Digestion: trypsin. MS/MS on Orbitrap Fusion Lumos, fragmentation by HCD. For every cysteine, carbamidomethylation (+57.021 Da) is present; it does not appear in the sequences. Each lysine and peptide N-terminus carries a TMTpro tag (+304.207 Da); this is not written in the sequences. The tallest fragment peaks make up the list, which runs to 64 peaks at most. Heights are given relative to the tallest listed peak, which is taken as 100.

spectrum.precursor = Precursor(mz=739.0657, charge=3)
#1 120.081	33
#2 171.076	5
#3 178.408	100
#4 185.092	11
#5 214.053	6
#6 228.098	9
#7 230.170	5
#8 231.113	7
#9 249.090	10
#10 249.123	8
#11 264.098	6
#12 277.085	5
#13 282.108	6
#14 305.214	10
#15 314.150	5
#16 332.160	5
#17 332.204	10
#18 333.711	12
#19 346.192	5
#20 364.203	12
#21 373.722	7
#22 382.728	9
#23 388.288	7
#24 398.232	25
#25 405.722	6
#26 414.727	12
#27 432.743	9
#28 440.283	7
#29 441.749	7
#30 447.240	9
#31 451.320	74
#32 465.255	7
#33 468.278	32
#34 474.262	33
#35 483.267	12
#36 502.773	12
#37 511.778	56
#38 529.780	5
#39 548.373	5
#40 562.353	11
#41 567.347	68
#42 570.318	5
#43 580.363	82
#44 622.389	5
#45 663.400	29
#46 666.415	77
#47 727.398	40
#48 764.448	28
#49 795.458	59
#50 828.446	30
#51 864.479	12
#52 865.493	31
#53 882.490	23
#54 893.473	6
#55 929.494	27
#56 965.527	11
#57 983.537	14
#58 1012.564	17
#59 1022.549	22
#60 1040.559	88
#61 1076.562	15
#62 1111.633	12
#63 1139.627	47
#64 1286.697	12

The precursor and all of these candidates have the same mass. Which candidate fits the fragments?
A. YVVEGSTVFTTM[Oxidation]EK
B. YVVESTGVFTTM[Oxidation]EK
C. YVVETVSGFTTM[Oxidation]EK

Candidate B.

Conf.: 0.99
Matched peaks: y1 = 451.320, y2 = 580.363, y3 = 727.398, y3++ = 364.203, y4 = 828.446, y4++ = 414.727, y5 = 929.494, y5++ = 465.255, y6 = 1076.562, b1 = 468.278, b2 = 567.347, b3 = 666.415, b4 = 795.458, b5 = 882.490, b6 = 983.537, b7 = 1040.559, b8 = 1139.627, b9 = 1286.697, y2-H2O = 562.353, y3-CH4SO = 663.400, y3-CH4SO++ = 332.204, y4-CH4SO = 764.448, y4-CH4SO++ = 382.728, y4-H2O++ = 405.722, y5-CH4SO = 865.493, y6-H2O++ = 529.780, b5-H2O = 864.479, b6-H2O = 965.527, b7-H2O = 1022.549, a1 = 440.283, a7 = 1012.564, a8 = 1111.633, internal-FT-H2O = 231.113, internal-TM[Oxidation] = 249.090, internal-FT = 249.123, internal-M[Oxidation]E = 277.085, Imm-F = 120.081, tag ion = 305.214